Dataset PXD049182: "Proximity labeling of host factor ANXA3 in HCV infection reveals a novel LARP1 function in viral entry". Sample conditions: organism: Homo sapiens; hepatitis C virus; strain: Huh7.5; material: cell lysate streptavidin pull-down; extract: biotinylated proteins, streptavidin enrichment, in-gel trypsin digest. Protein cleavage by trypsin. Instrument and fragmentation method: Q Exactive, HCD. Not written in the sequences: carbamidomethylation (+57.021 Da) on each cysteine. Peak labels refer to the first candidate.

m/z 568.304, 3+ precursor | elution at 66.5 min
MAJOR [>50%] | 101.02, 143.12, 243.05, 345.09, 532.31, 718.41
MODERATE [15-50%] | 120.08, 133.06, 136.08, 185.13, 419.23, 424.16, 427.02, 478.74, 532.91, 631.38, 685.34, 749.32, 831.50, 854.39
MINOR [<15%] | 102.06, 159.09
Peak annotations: 185.13 y1 +R(+10.01); 419.23 y3 +AY; 532.31 y4 +L; 631.38 y5 +V; 718.41 y6 +S; 831.50 y7 +I; 854.39 b9-18; 143.12 a2; 102.06 imm. E; 136.08 imm. Y
Candidate: GLGTDEDAIISVLAYR(+10.01)
Conf.: 90%
PTMs: a heavy SILAC label on R16
Molecular formula: C68[13C]6H121N15[15N]4O26
Monoisotopic mass: 1701.8813 Da
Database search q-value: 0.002
Precursor neutral mass: 1701.890 Da
Order not shown by the fragments: G1-I9, A14-Y15